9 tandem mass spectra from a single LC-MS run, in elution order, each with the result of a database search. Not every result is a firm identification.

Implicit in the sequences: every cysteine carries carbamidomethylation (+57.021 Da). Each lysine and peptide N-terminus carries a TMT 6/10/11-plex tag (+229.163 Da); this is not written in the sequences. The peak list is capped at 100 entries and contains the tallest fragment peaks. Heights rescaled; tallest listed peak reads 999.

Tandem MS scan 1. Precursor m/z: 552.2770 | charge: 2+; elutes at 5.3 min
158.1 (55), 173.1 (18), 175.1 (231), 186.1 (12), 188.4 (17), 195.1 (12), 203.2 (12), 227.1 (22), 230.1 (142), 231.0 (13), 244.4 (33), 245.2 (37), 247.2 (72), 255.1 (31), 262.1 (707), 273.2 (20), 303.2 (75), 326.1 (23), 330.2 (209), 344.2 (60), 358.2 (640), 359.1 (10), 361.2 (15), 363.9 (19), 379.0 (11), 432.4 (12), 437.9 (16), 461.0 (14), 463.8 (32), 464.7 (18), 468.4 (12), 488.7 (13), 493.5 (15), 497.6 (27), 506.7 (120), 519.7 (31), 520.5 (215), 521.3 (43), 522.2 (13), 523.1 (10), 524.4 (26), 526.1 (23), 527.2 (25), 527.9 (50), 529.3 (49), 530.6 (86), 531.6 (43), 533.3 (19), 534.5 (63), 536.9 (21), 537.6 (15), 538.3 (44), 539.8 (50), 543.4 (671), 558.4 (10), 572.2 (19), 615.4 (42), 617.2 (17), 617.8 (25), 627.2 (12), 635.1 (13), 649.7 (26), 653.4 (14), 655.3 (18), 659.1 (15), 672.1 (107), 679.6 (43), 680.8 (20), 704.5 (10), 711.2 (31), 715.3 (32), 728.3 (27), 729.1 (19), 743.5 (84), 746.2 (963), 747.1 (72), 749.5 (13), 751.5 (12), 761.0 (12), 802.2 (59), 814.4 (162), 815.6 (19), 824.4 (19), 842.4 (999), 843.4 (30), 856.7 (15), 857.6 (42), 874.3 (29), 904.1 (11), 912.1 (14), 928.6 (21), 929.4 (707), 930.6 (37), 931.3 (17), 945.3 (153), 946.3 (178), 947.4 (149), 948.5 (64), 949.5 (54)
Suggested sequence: QPCGAADR, probability 99%
Fragment assignments:
* 746.2 = y_7
* 929.4 = b_7
* 543.4 = parent-H2O²⁺
* 358.2 = b_1
* 175.1 = y_1
* 330.2 = a_1
* 814.4 = b_6
* 672.1 = b_4
* 743.5 = b_5
* 747.1 = y_7 13C
* 344.2 = y_3-NH3
* 158.1 = y_1-NH3
* 615.4 = b_3
* 930.6 = b_7 13C
* 728.3 = y_7-H2O
* 359.1 = b_1 13C

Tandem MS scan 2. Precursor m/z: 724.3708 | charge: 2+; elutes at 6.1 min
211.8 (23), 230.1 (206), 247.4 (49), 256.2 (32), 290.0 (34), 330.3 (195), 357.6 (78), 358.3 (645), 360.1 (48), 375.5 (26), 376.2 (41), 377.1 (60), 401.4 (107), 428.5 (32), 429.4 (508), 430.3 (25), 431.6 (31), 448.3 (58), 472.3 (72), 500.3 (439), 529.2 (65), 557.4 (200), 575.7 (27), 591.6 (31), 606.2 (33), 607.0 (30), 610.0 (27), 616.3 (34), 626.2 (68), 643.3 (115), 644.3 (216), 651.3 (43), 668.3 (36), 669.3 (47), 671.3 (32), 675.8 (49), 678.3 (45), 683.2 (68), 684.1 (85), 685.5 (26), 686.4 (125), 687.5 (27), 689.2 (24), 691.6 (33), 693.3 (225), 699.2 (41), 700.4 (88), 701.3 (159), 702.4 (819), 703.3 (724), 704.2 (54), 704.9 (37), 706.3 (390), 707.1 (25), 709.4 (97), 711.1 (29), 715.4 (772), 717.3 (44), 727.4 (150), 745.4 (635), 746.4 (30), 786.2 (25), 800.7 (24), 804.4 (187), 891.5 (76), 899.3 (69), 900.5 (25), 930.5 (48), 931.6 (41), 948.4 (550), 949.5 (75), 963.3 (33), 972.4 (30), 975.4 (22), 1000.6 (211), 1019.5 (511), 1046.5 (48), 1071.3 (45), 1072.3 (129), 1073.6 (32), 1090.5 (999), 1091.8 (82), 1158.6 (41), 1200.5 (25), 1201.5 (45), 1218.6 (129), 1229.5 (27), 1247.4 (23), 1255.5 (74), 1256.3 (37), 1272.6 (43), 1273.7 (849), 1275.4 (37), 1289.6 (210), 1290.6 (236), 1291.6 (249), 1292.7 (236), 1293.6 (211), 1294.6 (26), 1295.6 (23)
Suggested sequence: QAAGSTPGTASDR, probability 99%
Fragment assignments:
* 1090.5 = y_12
* 1273.7 = b_12
* 715.4 = parent-H2O²⁺
* 703.3 = y_7
* 358.3 = b_1
* 745.4 = b_6
* 948.4 = y_10
* 1019.5 = y_11
* 429.4 = b_2
* 500.3 = b_3
* 644.3 = b_5
* 1000.6 = b_9
* 557.4 = b_4
* 330.3 = a_1
* 804.4 = y_8
* 727.4 = b_6-H2O
* 686.4 = y_7-NH3
* 401.4 = a_2
* 891.5 = y_9
* 949.5 = y_10 13C
* 1255.5 = b_12-H2O
* 472.3 = a_3
* 377.1 = y_3
* 448.3 = y_4
* 704.2 = y_7 13C
* 930.5 = y_10-H2O
* 1158.6 = b_11
* 290.0 = y_2
* 606.2 = y_6
* 1073.6 = y_12-NH3
* 746.4 = b_6 13C
* 687.5 = y_7-NH3 13C

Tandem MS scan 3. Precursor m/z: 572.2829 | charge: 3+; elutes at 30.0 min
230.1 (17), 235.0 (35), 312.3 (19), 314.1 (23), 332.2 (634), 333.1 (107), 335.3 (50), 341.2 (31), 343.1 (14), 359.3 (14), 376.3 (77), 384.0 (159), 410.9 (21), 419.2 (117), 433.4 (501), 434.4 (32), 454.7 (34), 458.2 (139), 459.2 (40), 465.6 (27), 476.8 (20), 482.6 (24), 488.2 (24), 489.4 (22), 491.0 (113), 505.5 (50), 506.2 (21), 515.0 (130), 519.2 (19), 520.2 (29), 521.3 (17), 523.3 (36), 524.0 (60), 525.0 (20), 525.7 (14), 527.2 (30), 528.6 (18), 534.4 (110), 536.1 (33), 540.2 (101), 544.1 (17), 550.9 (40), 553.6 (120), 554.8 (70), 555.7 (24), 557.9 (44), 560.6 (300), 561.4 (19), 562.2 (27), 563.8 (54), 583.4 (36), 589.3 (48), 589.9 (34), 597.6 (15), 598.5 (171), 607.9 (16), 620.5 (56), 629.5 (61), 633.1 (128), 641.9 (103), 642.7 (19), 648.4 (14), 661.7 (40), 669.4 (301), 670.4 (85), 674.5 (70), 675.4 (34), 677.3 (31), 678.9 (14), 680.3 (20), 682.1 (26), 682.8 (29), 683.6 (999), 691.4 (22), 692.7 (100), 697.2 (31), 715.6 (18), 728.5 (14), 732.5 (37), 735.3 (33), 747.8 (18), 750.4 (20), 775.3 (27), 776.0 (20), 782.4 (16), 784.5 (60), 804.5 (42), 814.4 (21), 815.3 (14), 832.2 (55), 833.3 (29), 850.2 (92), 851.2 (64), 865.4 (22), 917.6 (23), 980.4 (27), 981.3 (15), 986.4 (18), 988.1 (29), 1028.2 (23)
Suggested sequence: IDPNPVDSQSTPSE, probability 99%
Fragment assignments:
* 683.6 = b_11-H2O²⁺
* 332.2 = y_3
* 433.4 = y_4
* 669.4 = b_4
* 598.5 = b_9²⁺
* 384.0 = b_5²⁺
* 458.2 = b_2
* 633.1 = b_10-H2O²⁺
* 491.0 = b_7²⁺
* 534.4 = b_8²⁺
* 641.9 = b_10²⁺
* 692.7 = b_11²⁺
* 850.2 = y_8
* 670.4 = b_4 13C
* 851.2 = y_8 13C
* 459.2 = b_2 13C
* 235.0 = y_2
* 735.3 = y_7
* 434.4 = y_4 13C
* 520.2 = y_5
* 980.4 = b_7
* 865.4 = b_6
* 981.3 = b_7 13C

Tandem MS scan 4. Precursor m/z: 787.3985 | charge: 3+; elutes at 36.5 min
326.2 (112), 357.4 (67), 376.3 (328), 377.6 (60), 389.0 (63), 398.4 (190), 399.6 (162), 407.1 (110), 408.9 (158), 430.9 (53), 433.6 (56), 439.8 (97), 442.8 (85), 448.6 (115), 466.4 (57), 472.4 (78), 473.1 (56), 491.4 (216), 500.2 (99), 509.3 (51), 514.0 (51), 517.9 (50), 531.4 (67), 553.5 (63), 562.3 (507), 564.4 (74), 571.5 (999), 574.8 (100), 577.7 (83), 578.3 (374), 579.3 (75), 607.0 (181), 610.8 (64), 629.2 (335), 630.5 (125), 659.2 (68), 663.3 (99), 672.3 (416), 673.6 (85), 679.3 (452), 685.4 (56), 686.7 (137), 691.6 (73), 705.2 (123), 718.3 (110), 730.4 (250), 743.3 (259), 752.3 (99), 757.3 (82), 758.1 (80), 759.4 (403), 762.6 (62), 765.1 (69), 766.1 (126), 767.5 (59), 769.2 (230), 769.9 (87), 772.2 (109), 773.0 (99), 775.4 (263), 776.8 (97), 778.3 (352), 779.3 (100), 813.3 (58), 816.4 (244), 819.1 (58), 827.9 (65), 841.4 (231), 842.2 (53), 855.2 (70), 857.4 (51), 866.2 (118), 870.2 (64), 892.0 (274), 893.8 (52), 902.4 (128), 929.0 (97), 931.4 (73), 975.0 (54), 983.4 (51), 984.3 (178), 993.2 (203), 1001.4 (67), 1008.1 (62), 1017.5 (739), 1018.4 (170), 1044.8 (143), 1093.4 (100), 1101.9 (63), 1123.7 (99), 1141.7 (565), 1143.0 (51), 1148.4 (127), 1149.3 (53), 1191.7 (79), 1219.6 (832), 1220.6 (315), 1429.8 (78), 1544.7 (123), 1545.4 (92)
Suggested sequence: ENGVTTADMAPLDHTSDK, probability 99%
Fragment assignments:
* 571.5 = y_8²⁺
* 1219.6 = b_10
* 1017.5 = b_8
* 1141.7 = y_8
* 679.3 = y_4
* 672.3 = y_10²⁺
* 578.3 = y_3
* 629.2 = b_4
* 376.3 = y_1
* 1220.6 = b_10 13C
* 892.0 = b_15²⁺
* 730.4 = b_5
* 816.4 = y_5
* 841.4 = b_14²⁺
* 491.4 = y_2
* 607.0 = y_9²⁺
* 1018.4 = b_8 13C
* 408.9 = y_5²⁺
* 1044.8 = y_7
* 902.4 = b_7
* 1148.4 = b_9
* 1544.7 = b_13
* 574.8 = b_9²⁺
* 1429.8 = b_12
* 579.3 = y_3 13C
* 931.4 = y_6
* 1001.4 = y_17²⁺
* 466.4 = y_6²⁺
* 1149.3 = b_9 13C
* 857.4 = y_14-H2O²⁺

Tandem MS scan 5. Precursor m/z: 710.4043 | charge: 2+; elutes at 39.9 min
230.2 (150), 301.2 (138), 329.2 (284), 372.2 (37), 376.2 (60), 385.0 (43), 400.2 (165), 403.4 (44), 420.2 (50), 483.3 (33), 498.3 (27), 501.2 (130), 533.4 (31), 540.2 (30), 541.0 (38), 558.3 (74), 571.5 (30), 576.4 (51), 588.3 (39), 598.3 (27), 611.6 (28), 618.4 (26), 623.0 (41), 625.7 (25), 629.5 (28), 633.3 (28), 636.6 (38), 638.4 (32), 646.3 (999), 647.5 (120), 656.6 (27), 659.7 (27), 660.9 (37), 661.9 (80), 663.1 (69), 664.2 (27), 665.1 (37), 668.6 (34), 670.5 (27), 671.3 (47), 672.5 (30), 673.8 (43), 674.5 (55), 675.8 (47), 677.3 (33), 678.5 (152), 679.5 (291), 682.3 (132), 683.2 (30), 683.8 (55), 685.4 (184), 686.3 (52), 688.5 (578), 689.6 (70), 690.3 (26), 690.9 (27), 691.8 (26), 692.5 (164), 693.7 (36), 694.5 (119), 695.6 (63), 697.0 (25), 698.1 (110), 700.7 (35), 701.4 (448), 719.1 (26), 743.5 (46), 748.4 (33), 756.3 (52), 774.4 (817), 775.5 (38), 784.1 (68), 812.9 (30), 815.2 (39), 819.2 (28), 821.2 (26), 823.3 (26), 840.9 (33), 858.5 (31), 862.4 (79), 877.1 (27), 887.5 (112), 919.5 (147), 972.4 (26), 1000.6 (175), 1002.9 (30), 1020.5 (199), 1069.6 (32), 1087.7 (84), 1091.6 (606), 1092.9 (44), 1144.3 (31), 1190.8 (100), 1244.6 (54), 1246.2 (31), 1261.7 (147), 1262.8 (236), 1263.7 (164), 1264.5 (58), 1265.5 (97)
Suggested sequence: VATGTDLLSGTR, probability 99%
Fragment assignments:
* 646.3 = y_6
* 774.4 = b_6
* 1091.6 = y_11
* 701.4 = parent-H2O²⁺
* 329.2 = b_1
* 1020.5 = y_10
* 1000.6 = b_8
* 400.2 = b_2
* 919.5 = y_9
* 301.2 = a_1
* 501.2 = b_3
* 647.5 = y_6 13C
* 887.5 = b_7
* 1087.7 = b_9
* 862.4 = y_8
* 558.3 = b_4
* 420.2 = y_4
* 775.5 = b_6 13C
* 483.3 = b_3-H2O
* 1069.6 = b_9-H2O
* 533.4 = y_5

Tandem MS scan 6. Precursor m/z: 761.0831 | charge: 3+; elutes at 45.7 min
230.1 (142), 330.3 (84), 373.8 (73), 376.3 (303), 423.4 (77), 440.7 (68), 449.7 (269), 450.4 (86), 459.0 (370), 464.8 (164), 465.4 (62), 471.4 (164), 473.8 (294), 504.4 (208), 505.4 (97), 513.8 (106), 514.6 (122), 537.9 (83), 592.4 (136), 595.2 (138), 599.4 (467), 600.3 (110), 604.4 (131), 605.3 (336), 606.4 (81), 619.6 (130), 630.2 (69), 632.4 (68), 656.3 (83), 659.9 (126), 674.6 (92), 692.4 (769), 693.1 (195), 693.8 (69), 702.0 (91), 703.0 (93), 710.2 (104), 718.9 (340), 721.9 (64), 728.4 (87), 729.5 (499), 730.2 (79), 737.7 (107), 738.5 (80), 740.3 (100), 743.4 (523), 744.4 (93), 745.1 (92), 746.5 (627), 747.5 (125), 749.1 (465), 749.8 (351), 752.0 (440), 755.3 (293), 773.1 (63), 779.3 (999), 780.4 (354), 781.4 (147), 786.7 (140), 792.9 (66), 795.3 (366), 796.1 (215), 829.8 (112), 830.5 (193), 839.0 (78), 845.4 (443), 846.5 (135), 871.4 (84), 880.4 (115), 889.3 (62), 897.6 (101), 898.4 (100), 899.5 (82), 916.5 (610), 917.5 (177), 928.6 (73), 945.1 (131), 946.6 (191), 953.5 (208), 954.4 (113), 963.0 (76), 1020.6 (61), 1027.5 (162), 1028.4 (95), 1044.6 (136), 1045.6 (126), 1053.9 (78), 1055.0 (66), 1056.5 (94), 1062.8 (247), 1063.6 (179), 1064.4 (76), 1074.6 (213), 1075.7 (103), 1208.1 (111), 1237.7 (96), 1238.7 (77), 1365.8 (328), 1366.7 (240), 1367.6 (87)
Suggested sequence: GAIQFVTQYQHSSTQK, probability 99%
Fragment assignments:
* 779.3 = y_5
* 692.4 = y_4
* 746.5 = b_5
* 916.5 = y_6
* 729.5 = b_5-NH3
* 599.4 = b_4
* 845.4 = b_6
* 752.0 = b_11²⁺
* 459.0 = y_6²⁺
* 795.3 = b_12²⁺
* 780.4 = y_5 13C
* 718.9 = y_10²⁺
* 605.3 = y_3
* 1365.8 = b_10
* 376.3 = y_1
* 755.3 = parent-H2O³⁺
* 1366.7 = b_10 13C
* 1074.6 = b_8
* 953.5 = b_15²⁺ or y_14-H2O²⁺
* 504.4 = y_2
* 946.6 = b_7
* 917.5 = y_6 13C
* 471.4 = b_3
* 1027.5 = y_7-NH3
* 1044.6 = y_7
* 846.5 = b_6 13C
* 604.4 = y_8²⁺ or y_13³⁺
* 619.6 = b_9²⁺
* 747.5 = b_5 13C
* 880.4 = b_14-H2O²⁺
* 600.3 = b_4 13C
* 1075.7 = b_8 13C
* 1237.7 = b_9
* 1028.4 = y_7-NH3 13C
* 728.4 = b_5-H2O
* 330.3 = a_2
* 537.9 = b_8²⁺
* 606.4 = y_3 13C
* 839.0 = b_13²⁺
* 1238.7 = b_9 13C
* 928.6 = b_7-H2O
* 373.8 = b_5²⁺

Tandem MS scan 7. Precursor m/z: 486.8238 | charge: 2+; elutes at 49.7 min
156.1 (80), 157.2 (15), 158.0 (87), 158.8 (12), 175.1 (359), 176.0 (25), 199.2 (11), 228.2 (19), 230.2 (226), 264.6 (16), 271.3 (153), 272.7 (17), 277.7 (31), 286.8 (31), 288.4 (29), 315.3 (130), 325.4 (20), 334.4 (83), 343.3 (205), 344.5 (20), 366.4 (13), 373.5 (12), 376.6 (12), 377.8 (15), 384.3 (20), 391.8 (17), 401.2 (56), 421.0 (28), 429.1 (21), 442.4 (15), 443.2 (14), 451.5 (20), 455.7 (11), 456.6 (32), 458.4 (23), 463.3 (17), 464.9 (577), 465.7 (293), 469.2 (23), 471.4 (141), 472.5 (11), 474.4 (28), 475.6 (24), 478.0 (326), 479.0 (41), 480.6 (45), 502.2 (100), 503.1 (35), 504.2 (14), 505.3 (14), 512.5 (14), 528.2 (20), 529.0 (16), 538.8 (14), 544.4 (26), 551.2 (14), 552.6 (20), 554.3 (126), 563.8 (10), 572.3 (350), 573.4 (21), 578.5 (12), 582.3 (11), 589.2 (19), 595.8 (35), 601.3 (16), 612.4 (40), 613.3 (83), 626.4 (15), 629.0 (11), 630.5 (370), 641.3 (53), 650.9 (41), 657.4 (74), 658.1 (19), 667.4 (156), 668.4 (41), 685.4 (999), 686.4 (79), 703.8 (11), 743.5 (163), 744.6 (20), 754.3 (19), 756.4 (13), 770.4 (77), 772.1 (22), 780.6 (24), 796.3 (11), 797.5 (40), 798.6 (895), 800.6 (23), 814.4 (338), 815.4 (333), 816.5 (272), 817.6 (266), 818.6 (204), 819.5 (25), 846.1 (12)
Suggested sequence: LGATLLR, probability 50%; else IGATILR, probability 50%
Fragment assignments, taking the likeliest candidate:
* 685.4 = b_5
* 798.6 = b_6
* 630.5 = y_6
* 175.1 = y_1
* 572.3 = b_4
* 478.0 = parent-H2O²⁺
* 343.3 = b_1
* 667.4 = b_5-H2O
* 271.3 = y_2-NH3
* 471.4 = b_3
* 315.3 = a_1
* 554.3 = b_4-H2O
* 502.2 = y_4
* 158.0 = y_1-NH3
* 613.3 = y_6-NH3
* 686.4 = b_5 13C
* 401.2 = y_3
* 668.4 = b_5-H2O 13C
* 612.4 = y_6-H2O
* 503.1 = y_4 13C
* 288.4 = y_2
* 544.4 = a_4
* 780.6 = b_6-H2O
* 384.3 = y_3-NH3
* 472.5 = b_3 13C

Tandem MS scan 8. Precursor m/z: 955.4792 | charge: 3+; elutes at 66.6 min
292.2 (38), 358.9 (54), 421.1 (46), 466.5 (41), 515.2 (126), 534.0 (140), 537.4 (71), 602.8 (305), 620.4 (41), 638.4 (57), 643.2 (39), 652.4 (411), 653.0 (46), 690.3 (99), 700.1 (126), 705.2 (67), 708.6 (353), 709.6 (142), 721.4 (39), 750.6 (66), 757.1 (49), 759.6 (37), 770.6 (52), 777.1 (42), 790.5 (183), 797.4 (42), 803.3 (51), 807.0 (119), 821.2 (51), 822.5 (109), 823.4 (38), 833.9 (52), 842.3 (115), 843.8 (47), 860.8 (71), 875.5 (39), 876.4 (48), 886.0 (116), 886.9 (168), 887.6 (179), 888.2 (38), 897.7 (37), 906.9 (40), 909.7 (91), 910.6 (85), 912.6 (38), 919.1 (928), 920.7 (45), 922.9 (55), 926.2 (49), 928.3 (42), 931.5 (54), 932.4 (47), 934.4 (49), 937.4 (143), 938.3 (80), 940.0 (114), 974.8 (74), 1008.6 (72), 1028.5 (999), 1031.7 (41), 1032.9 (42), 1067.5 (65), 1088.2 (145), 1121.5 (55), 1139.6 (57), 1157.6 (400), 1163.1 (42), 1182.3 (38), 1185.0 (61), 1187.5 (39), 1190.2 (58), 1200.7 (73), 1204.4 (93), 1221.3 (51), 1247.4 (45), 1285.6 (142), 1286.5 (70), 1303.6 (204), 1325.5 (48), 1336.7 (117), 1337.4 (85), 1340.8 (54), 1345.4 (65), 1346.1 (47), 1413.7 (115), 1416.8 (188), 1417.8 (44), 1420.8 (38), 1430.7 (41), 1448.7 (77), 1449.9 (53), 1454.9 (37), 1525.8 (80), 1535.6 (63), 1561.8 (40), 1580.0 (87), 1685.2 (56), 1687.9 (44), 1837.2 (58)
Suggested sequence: ESSM(ox)AAEGPVVLYQEPQLDDATLR, probability 99%
Fragment assignments:
* 1028.5 = y_9
* 919.1 = b_15²⁺
* 652.4 = b_11²⁺ or a_4
* 1157.6 = y_10
* 708.6 = b_12²⁺
* 602.8 = b_10²⁺
* 1303.6 = b_11
* 1416.8 = b_12
* 790.5 = b_13²⁺
* 1088.2 = b_18²⁺
* 1285.6 = y_11
* 515.2 = b_3-H2O or y_9²⁺
* 700.1 = b_12-H2O²⁺
* 1336.7 = b_23-H2O²⁺
* 822.5 = b_6
* 690.3 = y_6
* 1204.4 = b_10
* 1580.0 = b_13
* 1448.7 = y_12
* 1008.6 = b_8
* 1286.5 = y_11 13C
* 1139.6 = y_10-H2O
* 931.5 = y_8
* 1449.9 = y_12 13C
* 803.3 = y_7
* 1417.8 = b_12 13C
* 1031.7 = b_17²⁺
* 823.4 = b_6 13C

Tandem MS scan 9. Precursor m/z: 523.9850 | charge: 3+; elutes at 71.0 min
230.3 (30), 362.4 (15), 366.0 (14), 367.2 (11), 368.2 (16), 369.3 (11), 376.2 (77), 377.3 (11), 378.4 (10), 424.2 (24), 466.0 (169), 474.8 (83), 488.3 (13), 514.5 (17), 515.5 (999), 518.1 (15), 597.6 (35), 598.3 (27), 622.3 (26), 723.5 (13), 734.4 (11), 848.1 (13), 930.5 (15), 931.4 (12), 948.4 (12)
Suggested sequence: GYGAGVITVFK, probability 90%
Fragment assignments:
* 515.5 = b_9-H2O²⁺
* 466.0 = b_8-H2O²⁺
* 474.8 = b_8²⁺
* 376.2 = y_1
* 597.6 = b_10²⁺
* 622.3 = y_3
* 424.2 = b_7²⁺
* 377.3 = y_1 13C

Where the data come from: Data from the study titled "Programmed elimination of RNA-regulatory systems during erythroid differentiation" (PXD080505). The study's record names Homo sapiens and Mus musculus. The study asks how the CTLH (GID) ubiquitin ligase complex, directed by YPEL5, eliminates RNA-regulatory proteins during late erythropoiesis. These runs are the 12 basic reversed-phase fractions of one TMT-multiplexed proteomics experiment on sorted blood reticulocytes, apparently comparing mice deficient in UBE2H or MAEA (CTLH pathway components) with controls. Sample conditions: material: sorted blood reticulocytes; method: TMT multiplexed, SPS-MS3 with FAIMS; fraction: BPRP fraction 06. Digestion protease: trypsin. Fragmentation by CID. Fragments were measured at unit resolution, so match them within 0.5 m/z.